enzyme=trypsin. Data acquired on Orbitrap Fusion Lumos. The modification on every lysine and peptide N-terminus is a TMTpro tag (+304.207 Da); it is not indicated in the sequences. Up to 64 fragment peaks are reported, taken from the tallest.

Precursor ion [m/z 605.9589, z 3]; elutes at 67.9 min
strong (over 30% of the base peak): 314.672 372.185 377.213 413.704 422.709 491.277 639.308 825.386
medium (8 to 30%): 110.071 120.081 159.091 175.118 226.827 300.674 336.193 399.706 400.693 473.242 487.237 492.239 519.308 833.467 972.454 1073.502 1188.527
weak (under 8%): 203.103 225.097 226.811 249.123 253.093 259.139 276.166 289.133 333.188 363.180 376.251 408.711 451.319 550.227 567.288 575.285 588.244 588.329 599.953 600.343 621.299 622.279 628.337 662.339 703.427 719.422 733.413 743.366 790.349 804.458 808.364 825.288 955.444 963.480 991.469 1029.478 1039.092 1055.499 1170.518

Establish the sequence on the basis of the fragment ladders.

For the precursor at m/z 605.9589 in charge state 3+, the neutral mass is 1814.855 Da.

y series, read from the C-terminus, beginning at water plus a proton (19.018):
y1 175.118: +156.100 = R
y2 276.166: +101.048 = T
y3 377.213: +101.047 = T
y4 492.239: +115.026 = D
y5 639.308: +147.069 = F
y6 825.386: +186.078 = W
y7 972.454: +147.068 = F
y8 1073.502: +101.048 = T
y9 1188.527: +115.025 = D
Between the last y ion and the whole peptide (MH+): 627.34 = a gap (could be H + W, after taking off the terminal +304.21, in either order)

b ladder, read from the N-terminal end, beginning with a proton (1.007):
b1 376.251: +375.244 = A with the terminal +304.21
b2 491.277: +115.026 = D
b3 628.337: +137.060 = H
b4 743.366: +115.029 = D
b6 991.469: +248.103 = a gap (could be F + T, or M(+15.99) + T, in either order)

Peptide match ADHDTFWFDTTR; calc. mass 1814.855 Da.

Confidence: secure, 99%
Matched peaks: b4^2 at 372.19, b2 at 491.28, b5-18^2 at 413.70, y6 at 825.39, b5^2 at 422.71, y5 at 639.31, y3 at 377.21, b3^2 at 314.67, Imm-H at 110.07, y7 at 972.45, y8 at 1073.50, Imm-F at 120.08, y4 at 492.24, y9 at 1188.53, y1 at 175.12, Imm-W at 159.09, b6-18^2 at 487.24, b4 at 743.37, b4-18^2 at 363.18, int. DH at 253.09, b3 at 628.34, b1 at 376.25, y8-18 at 1055.50, y2-17 at 259.14, y6-17 at 808.36, y9-18 at 1170.52, y2 at 276.17, y5-17 at 622.28, precursor-18^3 at 599.95, b6 at 991.47, a6 at 963.48, int. DH-28 at 225.10, y5-18 at 621.30, a3 at 600.34, int. TF at 249.12, int. TT at 203.10, int. DTFW at 550.23